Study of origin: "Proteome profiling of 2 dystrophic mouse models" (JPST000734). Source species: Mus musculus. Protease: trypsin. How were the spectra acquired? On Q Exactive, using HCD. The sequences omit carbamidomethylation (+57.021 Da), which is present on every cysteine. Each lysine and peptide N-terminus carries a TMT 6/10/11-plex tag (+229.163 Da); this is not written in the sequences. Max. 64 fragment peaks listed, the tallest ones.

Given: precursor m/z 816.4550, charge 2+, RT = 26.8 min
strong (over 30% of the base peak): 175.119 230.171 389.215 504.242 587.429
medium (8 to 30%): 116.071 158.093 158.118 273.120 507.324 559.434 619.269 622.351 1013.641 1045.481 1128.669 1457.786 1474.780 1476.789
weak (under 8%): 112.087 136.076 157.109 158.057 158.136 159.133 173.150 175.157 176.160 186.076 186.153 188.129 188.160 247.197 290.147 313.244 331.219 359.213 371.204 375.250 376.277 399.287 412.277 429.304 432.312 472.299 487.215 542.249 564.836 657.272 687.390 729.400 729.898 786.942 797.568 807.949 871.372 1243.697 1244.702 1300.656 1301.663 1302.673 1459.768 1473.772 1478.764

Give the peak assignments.
ion	m/z
y1 +R	175.119
y2 +D	290.147
y3 +V	389.215
y4 +D	504.242
y5 +D	619.269
y9	1045.481
b1 +K	587.429
b3 +PI	797.568
b5 +TD	1013.641
b5^2	507.324
b6 +D	1128.669
b6^2	564.836
b7 +D	1243.697
b7^2	622.351
b9 +VD	1457.786
b9^2	729.400
y1-18	157.109
y1-17	158.093
y2-17	273.120
y3-18	371.204
y4-17	487.215
a1	559.434
precursor-17^2	807.949
PITDD internal	542.249
PITDDD internal	657.272
Imm-R-17	112.087
cleaved tag	230.171
b9^2 isotope	729.898
b7 isotope	1244.702

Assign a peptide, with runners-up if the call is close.
KPITDDDVDR
Conf.: 99%

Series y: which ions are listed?
y1, y2, y3, y4, y5 and y9.

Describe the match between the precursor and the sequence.
Computed m/z 816.4539, giving +1.4 ppm error.

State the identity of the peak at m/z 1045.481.
Peak m/z 1045.481 -> y9: the last 9 residues (PITDDDVDR), charge 1+.

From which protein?
Coatomer subunit beta (Copb1, Q9JIF7), residues 603 to 612.